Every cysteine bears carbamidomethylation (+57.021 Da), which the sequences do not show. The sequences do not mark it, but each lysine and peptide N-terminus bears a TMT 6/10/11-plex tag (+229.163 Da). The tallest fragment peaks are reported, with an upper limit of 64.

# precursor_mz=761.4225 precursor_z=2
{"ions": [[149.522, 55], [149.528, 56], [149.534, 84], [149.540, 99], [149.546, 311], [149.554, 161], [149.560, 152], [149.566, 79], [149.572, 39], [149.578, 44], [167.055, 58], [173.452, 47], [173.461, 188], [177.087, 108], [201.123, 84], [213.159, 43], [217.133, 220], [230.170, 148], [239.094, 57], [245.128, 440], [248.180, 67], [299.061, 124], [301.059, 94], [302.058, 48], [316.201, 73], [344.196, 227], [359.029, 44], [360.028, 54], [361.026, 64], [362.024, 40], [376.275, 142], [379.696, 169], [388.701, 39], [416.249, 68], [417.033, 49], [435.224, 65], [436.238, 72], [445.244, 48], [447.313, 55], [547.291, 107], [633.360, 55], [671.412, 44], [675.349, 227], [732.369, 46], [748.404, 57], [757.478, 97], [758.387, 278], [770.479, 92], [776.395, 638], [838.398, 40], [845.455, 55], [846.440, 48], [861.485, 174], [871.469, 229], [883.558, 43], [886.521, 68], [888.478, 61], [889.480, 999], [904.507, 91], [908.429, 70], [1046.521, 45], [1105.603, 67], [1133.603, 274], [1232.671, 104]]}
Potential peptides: {"WMQTIPFVLSA": "99%"}
Modifications: only the fixed ones | Elemental formula: C70[13C]4H113N14[15N]O17S | Monoisotopic mass: 1520.8264 Da | Explained intensity: 47% | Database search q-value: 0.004 | From protein: Carboxypeptidase Z (CPZ, Q66K79) | Species: Homo sapiens
Annotation: 177.087 y2 | 633.360 y6 | 416.249 b1 | 547.291 b2 | 675.349 b3 | 776.395 b4 | 889.480 b5 | 1133.603 b7 | 1232.671 b8 | 758.387 b4-H2O | 871.469 b5-H2O | 748.404 a4 | 861.485 a5 | 1105.603 a7 | 344.196 internal PFV | 230.170 intact tag

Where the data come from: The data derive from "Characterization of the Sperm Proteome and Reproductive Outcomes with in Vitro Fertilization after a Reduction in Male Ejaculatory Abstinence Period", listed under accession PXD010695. The sample originates from Homo sapiens. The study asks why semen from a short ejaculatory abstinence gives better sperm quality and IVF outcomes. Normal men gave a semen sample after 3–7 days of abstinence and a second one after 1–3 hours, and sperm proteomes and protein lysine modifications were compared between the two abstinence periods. The sample: material: sperm from semen; clinical group: normal. Cleaved with trypsin. Mass spectrometer: Orbitrap Fusion. Fragmentation method: HCD.